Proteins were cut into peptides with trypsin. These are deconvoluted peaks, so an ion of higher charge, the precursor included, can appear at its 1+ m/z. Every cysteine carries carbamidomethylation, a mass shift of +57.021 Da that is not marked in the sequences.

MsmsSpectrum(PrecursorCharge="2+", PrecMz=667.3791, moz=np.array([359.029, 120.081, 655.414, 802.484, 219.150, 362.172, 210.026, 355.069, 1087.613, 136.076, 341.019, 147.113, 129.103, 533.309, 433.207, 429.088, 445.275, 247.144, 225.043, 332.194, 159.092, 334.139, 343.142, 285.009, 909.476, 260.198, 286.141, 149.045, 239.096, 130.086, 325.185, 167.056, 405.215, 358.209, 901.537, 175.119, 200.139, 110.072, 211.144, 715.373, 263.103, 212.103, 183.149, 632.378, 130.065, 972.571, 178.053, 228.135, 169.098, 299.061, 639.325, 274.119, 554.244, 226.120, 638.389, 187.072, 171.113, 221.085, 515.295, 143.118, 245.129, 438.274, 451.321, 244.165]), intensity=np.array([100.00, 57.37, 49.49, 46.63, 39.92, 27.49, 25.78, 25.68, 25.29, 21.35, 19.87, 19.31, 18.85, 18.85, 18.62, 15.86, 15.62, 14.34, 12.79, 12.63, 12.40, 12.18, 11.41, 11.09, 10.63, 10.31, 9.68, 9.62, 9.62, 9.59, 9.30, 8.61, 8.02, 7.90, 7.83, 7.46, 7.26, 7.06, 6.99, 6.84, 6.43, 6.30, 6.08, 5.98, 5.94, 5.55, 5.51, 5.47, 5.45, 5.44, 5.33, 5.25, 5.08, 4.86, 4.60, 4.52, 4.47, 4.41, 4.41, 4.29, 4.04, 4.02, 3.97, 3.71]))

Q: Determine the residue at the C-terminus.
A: Lysine (K).

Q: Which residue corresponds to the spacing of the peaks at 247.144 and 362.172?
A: Measured gap 115.028 versus residue mass 115.027: a match to aspartate (D).

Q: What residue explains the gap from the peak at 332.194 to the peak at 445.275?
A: For a gap of 113.081, the match is leucine or isoleucine (L/I), with residue mass 113.084.

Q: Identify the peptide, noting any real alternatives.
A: VFDAVFPLLNAK
Match confidence: high

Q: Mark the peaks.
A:
120.08,immonium F
655.41,y6
802.48,y7
219.15,a2
362.17,b3
1087.61,y10
147.11,y1
129.10,y1-H2O
433.21,b4
445.28,y4
247.14,b2
332.19,y3
334.14,int(FDA)
286.14,int(DAV)
130.09,y1-NH3
405.22,a4
200.14,y2-H2O
638.39,y6-NH3
438.27,int(PLLN)

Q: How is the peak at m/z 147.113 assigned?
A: For m/z 147.113, the assignment is y1: the last residue (K), charge 1+.

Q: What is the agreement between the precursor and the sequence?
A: Theoretical m/z 667.3794; mass error -0.4 ppm.

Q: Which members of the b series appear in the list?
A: b2, b3 and b4.